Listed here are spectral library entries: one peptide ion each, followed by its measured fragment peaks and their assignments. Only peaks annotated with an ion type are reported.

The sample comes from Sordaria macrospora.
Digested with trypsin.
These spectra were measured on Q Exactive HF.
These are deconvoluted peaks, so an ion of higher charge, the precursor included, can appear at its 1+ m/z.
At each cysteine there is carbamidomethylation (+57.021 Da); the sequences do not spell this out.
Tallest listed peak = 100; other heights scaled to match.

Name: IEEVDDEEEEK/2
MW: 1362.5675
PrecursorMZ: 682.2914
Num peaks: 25
102.056 9 imm. E
129.103 24 y1-H2O+
130.086 5 y1-NH3+
147.113 11 y1+
215.140 100 a2+
241.083 11 internal EE-H2O
243.134 90 b2+
258.145 9 y2-H2O+
259.093 20 internal EE
276.155 11 y2+
360.103 6 internal DDE
372.177 35 b3+
387.188 15 y3-H2O+
388.135 5 internal EEE
405.197 11 y3+
489.145 6 internal DDEE
534.243 16 y4+
663.285 21 y5+
778.310 25 y6+
893.337 60 y7+
992.408 41 y8+
1103.434 19 y9-H2O+
1121.449 67 y9+
1232.471 10 y10-H2O+
1250.489 28 y10+
Reliability: very high, 99%